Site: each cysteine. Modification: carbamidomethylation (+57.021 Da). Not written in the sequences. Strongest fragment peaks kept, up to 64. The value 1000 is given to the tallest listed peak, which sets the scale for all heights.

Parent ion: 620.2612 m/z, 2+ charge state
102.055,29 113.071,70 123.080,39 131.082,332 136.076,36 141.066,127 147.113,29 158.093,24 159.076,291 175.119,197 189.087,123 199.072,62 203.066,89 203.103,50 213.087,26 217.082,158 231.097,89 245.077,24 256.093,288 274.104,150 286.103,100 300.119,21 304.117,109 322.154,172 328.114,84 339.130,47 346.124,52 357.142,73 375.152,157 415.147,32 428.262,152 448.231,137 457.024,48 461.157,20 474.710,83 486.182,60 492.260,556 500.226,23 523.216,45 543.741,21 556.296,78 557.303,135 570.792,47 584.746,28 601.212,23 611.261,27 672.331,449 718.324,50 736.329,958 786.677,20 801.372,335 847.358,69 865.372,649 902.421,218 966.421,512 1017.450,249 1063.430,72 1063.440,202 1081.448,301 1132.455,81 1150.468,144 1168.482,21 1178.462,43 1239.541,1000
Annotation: y1 (175.119), y2 (322.154), y4 (492.260), y6 (736.329), y7 (865.372), y8 (966.421), y9 (1081.448), y10 (1168.482), y10²⁺ (584.746), b2 (159.076), b3 (274.104), b4 (375.152), y1-NH3 (158.093), y4-CH4SO (428.262), y5-CH4SO (557.303), y6-CH4SO (672.331), y6-H2O (718.324), y7-CH4SO (801.372), y7-H2O (847.358), y8-CH4SO (902.421), y8-H2O²⁺ (474.710), y9-CH4SO (1017.450), y9-H2O (1063.440), y10-H2O (1150.468), b2-H2O (141.066), b3-H2O (256.093), b4-H2O (357.142), b5-H2O (486.182), b6-H2O (601.212), a2 (131.082), precursor-H2O²⁺ (611.261), DT-CO internal (189.087), DT-H2O internal (199.072), SD internal (203.066), TE-CO internal (203.103), TE-H2O internal (213.087), DT internal (217.082), TE internal (231.097), ED internal (245.077), SDT-H2O internal (286.103), SDT internal (304.117), DTE-H2O internal (328.114), DTE internal (346.124), immonium E (102.055)
Call: ASDTEDEGIM(ox)R (0.99)
Share of listed intensity explained: 81%; Bond coverage: 8 of 10; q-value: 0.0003; Observed mass: 1238.508 Da

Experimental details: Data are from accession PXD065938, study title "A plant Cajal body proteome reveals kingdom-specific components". The sample under study is from Nicotiana benthamiana. The sample: material: leaf nuclear fractions and isolated Cajal bodies; extract: fluorescence-activated sorted nuclei and particles, crosslink reversed; method: label-free, Orbitrap Exploris 480, top20 HCD; pooled peak list. Digestion enzyme: trypsin. Note that fragments of known charge are reported as if singly charged.